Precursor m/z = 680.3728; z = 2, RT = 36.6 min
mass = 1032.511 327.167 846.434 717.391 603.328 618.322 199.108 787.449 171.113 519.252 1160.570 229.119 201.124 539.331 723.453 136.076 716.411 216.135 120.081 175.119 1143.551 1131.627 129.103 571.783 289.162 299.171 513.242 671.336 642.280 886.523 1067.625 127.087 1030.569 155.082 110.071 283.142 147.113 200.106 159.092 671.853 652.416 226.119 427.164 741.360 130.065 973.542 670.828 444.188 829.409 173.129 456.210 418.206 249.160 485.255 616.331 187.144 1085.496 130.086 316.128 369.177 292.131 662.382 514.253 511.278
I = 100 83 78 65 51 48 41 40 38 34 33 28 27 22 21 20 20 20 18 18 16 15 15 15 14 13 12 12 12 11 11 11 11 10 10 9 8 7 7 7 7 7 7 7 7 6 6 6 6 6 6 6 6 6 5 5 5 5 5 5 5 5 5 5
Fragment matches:
| m/z | ion |
|---|---|
| 175.119 | y(1) |
| 603.328 | y(5) |
| 716.411 | y(6) |
| 787.449 | y(7) |
| 886.523 | y(8) |
| 973.542 | y(9) |
| 1030.569 | y(10) |
| 1131.627 | y(11) |
| 229.119 | b(2) |
| 539.331 | y(5)-CH4SO |
| 652.416 | y(6)-CH4SO |
| 723.453 | y(7)-CH4SO |
| 1067.625 | y(11)-CH4SO |
| 369.177 | b(4)-H2O |
| 456.210 | b(5)-H2O |
| 201.124 | a(2) |
| 671.853 | precursor-NH3 2+ |
Suggested sequence: VETGSVALPAIM(+15.99)R (prob. 90%)
Modifications: oxidation on M12
Elemental formula: C58H102N16O19S
Calculated mass: 1358.7228 Da
Mass error: +6.1 ppm
Bonds covered: 8 of 12
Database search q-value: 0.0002
Neutral mass: 1358.731 Da
Residues whose order the peaks leave open: V1-E2, P9-M12

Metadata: The sample originates from Scophthalmus maximus. The sample: material: liver lipid droplets; time: 48 hours post-injection; treatment: PBS injection (control). The peptides result from digestion with trypsin. Instrument used: Q Exactive HF. Fragmentation used: HCD.